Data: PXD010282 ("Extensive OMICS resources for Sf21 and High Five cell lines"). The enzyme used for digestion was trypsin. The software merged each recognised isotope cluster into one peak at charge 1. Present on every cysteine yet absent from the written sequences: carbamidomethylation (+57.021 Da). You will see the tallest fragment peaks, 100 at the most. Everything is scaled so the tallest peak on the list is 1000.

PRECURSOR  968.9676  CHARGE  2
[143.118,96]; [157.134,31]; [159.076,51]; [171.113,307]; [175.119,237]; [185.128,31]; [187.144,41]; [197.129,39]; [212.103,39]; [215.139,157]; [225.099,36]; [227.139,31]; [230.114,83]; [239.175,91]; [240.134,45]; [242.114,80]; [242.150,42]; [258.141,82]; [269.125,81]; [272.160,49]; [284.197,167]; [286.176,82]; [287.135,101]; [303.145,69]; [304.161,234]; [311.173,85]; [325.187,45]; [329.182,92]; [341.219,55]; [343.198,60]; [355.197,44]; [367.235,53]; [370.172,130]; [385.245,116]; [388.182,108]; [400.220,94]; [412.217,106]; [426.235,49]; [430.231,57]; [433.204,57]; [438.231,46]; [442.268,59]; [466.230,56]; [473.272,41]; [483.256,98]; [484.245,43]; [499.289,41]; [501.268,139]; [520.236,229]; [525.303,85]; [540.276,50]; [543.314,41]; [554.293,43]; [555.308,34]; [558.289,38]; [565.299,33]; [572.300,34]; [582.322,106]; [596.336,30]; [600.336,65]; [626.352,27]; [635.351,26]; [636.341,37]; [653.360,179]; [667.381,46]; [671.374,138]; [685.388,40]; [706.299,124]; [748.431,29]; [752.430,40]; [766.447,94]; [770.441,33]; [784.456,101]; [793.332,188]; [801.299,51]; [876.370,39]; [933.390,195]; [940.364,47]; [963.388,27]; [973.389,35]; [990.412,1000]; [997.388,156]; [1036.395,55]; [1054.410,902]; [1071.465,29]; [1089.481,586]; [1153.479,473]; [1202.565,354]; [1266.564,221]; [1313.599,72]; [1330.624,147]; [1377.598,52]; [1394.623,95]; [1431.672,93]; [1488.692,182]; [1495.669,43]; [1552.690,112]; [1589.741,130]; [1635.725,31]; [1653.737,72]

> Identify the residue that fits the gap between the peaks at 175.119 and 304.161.
A gap of 129.042 fits glutamate (E), residue mass 129.043.

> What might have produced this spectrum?
VAITGTQLVGGM(ox)SGESEER [99%]

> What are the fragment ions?
175.119 y1, 304.161 y2, 433.204 y3, 520.236 y4, 706.299 y6, 793.332 y7, 940.364 y8, 997.388 y9, 1054.410 y10, 1153.479 y11, 1266.564 y12, 1394.623 y13, 1495.669 y14, 1552.690 y15, 1653.737 y16, 171.113 b2, 284.197 b3, 385.245 b4, 442.268 b5, 543.314 b6, 671.374 b7, 784.456 b8, 287.135 y2-NH3, 876.370 y8-CH4SO, 933.390 y9-CH4SO, 990.412 y10-CH4SO, 1036.395 y10-H2O, 1089.481 y11-CH4SO, 1202.565 y12-CH4SO, 1330.624 y13-CH4SO, 1377.598 y13-NH3, 1431.672 y14-CH4SO, 1488.692 y15-CH4SO, 1589.741 y16-CH4SO, 1635.725 y16-H2O, 367.235 b4-H2O, 525.303 b6-H2O, 653.360 b7-H2O, 766.447 b8-H2O, 143.118 a2, 157.134 internal-AI-CO, 159.076 internal-TG, 185.128 internal-AI, 187.144 internal-IT-CO, 197.129 internal-IT-H2O, 212.103 internal-TQ-H2O, 215.139 internal-IT, 230.114 internal-TQ, 242.150 internal-QL, 272.160 internal-ITG, 286.176 internal-AIT, 325.187 internal-TQL-H2O, 341.219 internal-QLV, 343.198 internal-TQL, 388.182 internal-TGTQ, 400.220 internal-GTQL

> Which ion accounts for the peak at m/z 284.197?
Assignment for m/z 284.197: b3, i.e. the first 3 residues (VAI), charge 1+.

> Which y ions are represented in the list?
y1, y2, y3, y4, y6, y7, y8, y9, y10, y11, y12, y13, y14, y15 and y16.